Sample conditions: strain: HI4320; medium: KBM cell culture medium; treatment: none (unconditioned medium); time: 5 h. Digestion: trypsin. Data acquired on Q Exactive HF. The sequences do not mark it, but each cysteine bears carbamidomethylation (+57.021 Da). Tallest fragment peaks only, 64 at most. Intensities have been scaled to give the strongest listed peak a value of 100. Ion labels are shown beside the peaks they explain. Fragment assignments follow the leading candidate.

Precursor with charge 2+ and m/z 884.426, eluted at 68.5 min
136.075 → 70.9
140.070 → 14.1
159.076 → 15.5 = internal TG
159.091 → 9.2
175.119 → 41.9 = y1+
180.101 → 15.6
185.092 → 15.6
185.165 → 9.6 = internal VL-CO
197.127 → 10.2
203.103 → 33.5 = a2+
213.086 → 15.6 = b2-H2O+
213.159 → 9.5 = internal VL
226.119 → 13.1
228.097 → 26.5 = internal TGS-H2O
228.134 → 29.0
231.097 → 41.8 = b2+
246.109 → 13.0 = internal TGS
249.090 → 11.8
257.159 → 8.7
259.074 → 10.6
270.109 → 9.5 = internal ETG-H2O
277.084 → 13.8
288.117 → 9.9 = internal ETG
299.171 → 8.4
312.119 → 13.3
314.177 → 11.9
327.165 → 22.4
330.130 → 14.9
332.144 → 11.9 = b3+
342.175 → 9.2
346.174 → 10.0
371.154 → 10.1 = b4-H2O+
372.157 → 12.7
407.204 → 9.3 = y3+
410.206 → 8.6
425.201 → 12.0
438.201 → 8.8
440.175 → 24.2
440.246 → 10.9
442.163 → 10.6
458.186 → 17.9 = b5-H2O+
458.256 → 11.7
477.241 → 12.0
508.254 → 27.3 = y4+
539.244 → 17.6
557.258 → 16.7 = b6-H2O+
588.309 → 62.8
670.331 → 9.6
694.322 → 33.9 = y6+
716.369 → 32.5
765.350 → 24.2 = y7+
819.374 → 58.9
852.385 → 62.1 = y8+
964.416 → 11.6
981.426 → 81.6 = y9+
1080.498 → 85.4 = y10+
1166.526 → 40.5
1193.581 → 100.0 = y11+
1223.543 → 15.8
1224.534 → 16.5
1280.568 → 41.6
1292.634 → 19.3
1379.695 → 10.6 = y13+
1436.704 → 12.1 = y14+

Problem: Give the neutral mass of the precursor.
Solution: That works out to 1766.837 Da: (m/z − 1.00728) × 2.

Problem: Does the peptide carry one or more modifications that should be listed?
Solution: No modification to report.

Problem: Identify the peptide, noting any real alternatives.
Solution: {"TETGSVLVESAGETMTR": "99%"}

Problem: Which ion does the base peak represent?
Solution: The ion y11+ accounts for m/z 1193.581: the last 11 residues (LVESAGETMTR), charge 1+.

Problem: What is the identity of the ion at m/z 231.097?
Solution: The ion at m/z 231.097 is b2+, corresponding to the first 2 residues (TE), charge 1+.